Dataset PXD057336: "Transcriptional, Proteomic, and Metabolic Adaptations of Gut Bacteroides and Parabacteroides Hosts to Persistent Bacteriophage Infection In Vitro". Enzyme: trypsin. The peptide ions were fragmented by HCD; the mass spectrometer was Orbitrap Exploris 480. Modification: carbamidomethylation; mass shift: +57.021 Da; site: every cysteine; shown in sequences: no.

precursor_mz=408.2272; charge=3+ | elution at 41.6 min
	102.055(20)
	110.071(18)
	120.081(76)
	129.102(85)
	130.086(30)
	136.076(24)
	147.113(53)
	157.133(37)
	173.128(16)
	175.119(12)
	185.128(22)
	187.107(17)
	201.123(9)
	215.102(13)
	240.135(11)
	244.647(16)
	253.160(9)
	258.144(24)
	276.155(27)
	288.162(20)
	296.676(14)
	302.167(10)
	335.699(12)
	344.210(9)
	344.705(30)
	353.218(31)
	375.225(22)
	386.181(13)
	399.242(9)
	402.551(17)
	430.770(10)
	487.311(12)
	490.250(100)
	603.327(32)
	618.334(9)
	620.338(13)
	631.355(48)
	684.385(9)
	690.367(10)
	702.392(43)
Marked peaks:
147.113  y1
276.155  y2
375.225  y3
490.250  y4
603.327  y5
302.167  y5²⁺
690.367  y6
129.102  b2²⁺
620.338  b5
130.086  y1-NH3
258.144  y2-H2O
402.551  precursor-NH3³⁺
173.128  int SI-CO
187.107  int DV-CO
201.123  int SI
215.102  int DV
102.055  Imm-E
120.081  Imm-F
Best hit: KKEFSIDVEK (99%)
Explained intensity: 58%